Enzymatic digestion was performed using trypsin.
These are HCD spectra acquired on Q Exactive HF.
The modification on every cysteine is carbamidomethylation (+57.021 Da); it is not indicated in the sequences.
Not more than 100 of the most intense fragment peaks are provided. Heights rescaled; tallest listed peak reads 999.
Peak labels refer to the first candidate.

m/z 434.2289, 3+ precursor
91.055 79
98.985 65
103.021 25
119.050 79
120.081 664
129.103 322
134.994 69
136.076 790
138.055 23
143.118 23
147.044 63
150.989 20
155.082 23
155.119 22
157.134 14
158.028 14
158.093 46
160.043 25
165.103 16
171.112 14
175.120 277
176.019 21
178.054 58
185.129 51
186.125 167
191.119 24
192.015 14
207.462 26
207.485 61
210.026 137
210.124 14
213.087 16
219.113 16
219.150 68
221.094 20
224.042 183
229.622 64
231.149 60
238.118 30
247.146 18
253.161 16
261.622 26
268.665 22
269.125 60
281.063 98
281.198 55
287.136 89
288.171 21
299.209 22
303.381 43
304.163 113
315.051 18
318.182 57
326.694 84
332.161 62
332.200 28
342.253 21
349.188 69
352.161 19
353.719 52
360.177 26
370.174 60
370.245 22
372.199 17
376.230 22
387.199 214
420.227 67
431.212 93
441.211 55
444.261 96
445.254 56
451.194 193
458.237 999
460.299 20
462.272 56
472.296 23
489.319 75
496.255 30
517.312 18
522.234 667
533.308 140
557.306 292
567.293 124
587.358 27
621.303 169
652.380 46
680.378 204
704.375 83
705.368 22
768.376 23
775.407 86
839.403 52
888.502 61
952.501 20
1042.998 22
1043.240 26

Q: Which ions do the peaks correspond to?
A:
175.120 → y1 +R
304.163 → y2 +E
451.194 → y3 +M[+15.9949]
522.234 → y4 +A
261.622 → y4++
621.303 → y5 +V
768.376 → y6 +F
839.403 → y7 +A
952.501 → y8 +I
221.094 → b2 +YG
349.188 → b3 +K
462.272 → b4 +I
533.308 → b5 +A
680.378 → b6 +F
158.093 → y1-NH3
287.136 → y2-NH3
387.199 → y3-CH4SO
458.237 → y4-CH4SO
229.622 → y4-CH4SO++
557.306 → y5-CH4SO
704.375 → y6-CH4SO
775.407 → y7-CH4SO
888.502 → y8-CH4SO
332.161 → b3-NH3
444.261 → b4-H2O
652.380 → a6
143.118 → int VA-CO
157.134 → int IA-CO
171.112 → int VA
185.129 → int IA
186.125 → int GK
191.119 → int AF-CO
219.113 → int AF
219.150 → int FV-CO
247.146 → int FV
299.209 → int GKI
318.182 → int AFV
332.200 → int IAF
370.245 → int GKIA
120.081 → immonium F
136.076 → immonium Y

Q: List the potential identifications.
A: YGKIAFVAM[+15.9949]ER
Probability correct: 99%